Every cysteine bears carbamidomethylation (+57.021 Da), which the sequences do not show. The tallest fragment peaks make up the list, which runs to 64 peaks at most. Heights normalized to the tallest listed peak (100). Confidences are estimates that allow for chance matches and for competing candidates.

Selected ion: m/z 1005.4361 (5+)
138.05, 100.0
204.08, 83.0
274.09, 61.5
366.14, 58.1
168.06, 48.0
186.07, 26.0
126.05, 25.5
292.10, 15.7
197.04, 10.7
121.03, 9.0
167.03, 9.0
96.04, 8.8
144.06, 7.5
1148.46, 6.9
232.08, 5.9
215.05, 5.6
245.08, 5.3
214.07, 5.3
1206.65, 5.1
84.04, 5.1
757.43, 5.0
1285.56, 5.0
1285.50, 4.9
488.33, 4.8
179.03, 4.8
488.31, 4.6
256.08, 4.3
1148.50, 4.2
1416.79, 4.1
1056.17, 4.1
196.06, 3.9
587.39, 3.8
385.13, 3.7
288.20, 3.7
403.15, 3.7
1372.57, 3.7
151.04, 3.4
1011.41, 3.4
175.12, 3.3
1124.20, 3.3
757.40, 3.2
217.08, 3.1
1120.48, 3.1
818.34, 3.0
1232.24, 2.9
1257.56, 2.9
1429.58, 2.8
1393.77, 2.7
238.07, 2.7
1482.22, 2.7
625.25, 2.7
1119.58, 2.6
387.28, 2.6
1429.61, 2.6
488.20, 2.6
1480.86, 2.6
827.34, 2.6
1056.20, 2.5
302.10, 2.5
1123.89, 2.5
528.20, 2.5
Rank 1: DEGTYTCALHHSGHSPPISSQNVTVLR, glycosylated (about 2060 Da of glycan, composition uncertain)
Confidence: 0.90
Fragment annotation:
- 175.12: y1 +R
- 288.20: y2 +L
- 387.28: y3 +V
- 488.31: y4 +T
- 587.39: y5 +V
- 245.08: b2 +DE
- 302.10: b3 +G
- 403.15: b4 +T
- 1011.41: b9
- 1148.46: b10 +H
- 1372.57: b12 +HS
- 1429.58: b13 +G
- 827.34: b15^2+ +HS
- 385.13: b4-H2O
- 818.34: b15-H2O^2+
- 217.08: a2
- 1120.48: a10
- 138.05: HexNAc fragment
- 144.06: HexNAc fragment
- 168.06: HexNAc-2H2O
- 186.07: HexNAc-H2O
- 204.08: HexNAc
- 274.09: NeuAc-H2O
- 292.10: NeuAc
- 366.14: HexHexNAc
- 528.20: Hex2HexNAc
- 1056.17: Y1^3+
- 1482.22: Y0^2+

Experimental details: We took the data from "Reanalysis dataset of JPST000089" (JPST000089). Sample source (organism): Homo sapiens. Experimental condition: strain: TIG-120; material: dermal fibroblast cells. The sample was digested using trypsin. Instrument for these spectra: TripleTOF 5600.